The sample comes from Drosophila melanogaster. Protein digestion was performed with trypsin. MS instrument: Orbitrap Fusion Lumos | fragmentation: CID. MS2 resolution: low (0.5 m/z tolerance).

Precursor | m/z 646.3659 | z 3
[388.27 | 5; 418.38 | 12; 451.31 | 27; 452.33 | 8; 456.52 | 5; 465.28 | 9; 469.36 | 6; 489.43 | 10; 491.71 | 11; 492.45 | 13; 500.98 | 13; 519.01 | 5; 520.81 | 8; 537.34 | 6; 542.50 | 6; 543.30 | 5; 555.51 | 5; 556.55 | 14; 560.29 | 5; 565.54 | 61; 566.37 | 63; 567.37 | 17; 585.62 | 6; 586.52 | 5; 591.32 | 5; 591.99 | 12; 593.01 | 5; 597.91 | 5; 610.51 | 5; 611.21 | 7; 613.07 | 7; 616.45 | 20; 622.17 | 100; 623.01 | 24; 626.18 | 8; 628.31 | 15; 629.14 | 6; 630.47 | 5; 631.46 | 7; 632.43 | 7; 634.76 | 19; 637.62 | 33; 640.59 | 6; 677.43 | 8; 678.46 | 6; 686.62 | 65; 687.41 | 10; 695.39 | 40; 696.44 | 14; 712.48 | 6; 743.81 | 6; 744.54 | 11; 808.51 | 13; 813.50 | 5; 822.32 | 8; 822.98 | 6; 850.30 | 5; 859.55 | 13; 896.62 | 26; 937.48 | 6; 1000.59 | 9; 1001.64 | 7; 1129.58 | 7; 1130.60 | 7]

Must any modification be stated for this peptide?
Yes, this peptide carries a TMTpro tag on the N-terminus and a TMTpro tag on K12.

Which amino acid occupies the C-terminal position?
Lysine, K.

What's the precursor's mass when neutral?
1936.076 Da, where the mass equals 3 times (m/z − 1.00728).

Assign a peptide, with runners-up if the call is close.
(+304.21)-IAPNQTAELEDK(+304.21)
Conf.: 0.99

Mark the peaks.
b9++	622.17
b10++	686.62
y2	566.37
b8++	565.54
y3	695.39
y1	451.31
y2 13C	567.37
y3 13C	696.44
b8-H2O++	556.55
b7++	500.98
y4	808.51
b1	418.38
b2	489.43
b6++	465.28
b7	1000.59
y3-H2O or b10-H2O++	677.43
y1 13C	452.33
b7 13C	1001.64
b8	1129.58
y5	937.48
y7++	555.51